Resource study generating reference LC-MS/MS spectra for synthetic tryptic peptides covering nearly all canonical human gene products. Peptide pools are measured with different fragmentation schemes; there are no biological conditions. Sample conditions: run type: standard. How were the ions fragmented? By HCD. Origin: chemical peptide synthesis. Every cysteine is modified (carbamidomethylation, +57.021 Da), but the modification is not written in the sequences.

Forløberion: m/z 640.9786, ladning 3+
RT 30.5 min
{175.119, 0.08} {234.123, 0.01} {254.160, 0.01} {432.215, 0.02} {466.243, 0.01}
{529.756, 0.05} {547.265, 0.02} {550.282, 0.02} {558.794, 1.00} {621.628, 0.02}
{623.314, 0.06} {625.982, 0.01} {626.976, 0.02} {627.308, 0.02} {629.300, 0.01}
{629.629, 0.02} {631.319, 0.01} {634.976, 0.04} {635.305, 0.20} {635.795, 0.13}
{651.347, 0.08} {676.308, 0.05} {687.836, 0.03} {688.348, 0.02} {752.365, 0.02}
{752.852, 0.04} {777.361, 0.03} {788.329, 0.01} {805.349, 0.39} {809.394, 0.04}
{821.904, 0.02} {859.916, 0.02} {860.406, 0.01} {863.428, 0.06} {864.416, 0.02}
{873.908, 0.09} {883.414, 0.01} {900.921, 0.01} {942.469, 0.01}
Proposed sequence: NFREEEPRPDSFLER
Reliability: 99%
Elemental formula: C83H125N25O28; Calculated monoisotopic mass: 1919.9126 Da; Precursor mass error: +0.7 ppm; Matched intensity: 91%; Bond coverage: 9 of 14; Precursor neutral mass: 1919.914 Da
Fragment assignments: {"y1": 175.119, "a2": 234.123, "internal PR": 254.160, "y7²⁺": 432.215, "internal PRPD": 466.243, "b8²⁺": 529.756, "b4": 547.265, "y9-NH3²⁺": 550.282, "y9²⁺": 558.794, "y10²⁺": 623.314, "precursor-H2O³⁺": 634.976, "precursor-NH3³⁺": 635.305, "b10²⁺": 635.795, "y5": 651.347, "b5": 676.308, "y11²⁺": 687.836, "y12²⁺": 752.365, "b12²⁺": 752.852, "b6-NH3": 788.329, "b6": 805.349, "b13²⁺": 809.394, "y13-NH3²⁺": 821.904, "y7": 863.428, "b14²⁺": 873.908}